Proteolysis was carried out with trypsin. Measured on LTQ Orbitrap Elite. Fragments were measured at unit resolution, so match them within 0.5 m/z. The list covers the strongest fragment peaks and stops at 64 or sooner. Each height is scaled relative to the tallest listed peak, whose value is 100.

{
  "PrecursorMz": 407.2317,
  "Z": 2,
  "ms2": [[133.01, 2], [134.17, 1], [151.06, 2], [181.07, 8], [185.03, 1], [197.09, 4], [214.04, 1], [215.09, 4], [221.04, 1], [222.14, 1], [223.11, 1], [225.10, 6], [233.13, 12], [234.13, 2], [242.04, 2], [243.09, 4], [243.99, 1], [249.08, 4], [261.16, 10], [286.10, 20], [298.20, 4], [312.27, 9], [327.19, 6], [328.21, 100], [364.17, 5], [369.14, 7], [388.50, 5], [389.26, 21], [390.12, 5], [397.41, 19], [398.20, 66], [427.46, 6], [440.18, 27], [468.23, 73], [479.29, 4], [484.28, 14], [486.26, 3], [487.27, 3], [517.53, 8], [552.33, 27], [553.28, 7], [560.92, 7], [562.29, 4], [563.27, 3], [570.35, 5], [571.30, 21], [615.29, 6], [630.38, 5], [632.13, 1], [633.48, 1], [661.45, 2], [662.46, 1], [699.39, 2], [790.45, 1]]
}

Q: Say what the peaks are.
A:
y2 328.21
b5-H2O 468.23
parent-H2O²⁺ 398.20
y5 571.30
y5²⁺ 286.10
y4 484.28
b3-H2O 312.27
y1 181.07
b4-H2O 369.14
b6-H2O 615.29
b2-H2O 225.10
b2 243.09
a2 215.09
b5 486.26

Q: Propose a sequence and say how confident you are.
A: ELSGVFR(+6), 99%

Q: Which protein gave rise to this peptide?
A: Insulin receptor substrate 4 (IRS4, O14654), residues 249 to 255.